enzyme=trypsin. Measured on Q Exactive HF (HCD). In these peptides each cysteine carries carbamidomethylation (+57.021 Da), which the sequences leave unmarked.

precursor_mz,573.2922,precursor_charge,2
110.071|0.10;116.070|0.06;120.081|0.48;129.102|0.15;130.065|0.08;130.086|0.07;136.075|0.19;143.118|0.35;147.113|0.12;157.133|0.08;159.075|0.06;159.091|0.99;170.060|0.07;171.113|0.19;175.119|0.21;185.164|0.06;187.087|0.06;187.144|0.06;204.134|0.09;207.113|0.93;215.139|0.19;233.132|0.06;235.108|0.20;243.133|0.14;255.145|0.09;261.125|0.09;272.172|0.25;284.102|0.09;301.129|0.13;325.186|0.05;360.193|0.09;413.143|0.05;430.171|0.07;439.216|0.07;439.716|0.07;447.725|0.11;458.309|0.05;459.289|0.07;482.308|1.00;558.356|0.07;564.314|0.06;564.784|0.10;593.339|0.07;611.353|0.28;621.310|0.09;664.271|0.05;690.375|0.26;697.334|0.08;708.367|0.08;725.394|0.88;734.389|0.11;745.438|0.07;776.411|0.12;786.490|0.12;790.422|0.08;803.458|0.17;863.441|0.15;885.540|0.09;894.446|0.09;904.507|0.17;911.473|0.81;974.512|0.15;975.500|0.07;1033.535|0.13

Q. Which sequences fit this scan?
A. SFWNEPLPR
Confidence in the match: high

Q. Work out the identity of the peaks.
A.
ion	m/z
immonium F	120.081
immonium W	159.091
y1	175.119
a2	207.113
b2	235.108
y2-NH3	255.145
y2	272.172
internal-WN	301.129
internal-WNE	430.171
y7-NH3(2+)	447.725
y4	482.308
y5-H2O	593.339
y5	611.353
b5	664.271
y6-NH3	708.367
y6	725.394
y7-NH3	894.446
y7	911.473

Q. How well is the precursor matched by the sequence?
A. Compared with the calculated m/z (573.2905), the error amounts to +2.9 ppm.

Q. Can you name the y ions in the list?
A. y1, y2, y4, y5, y6 and y7.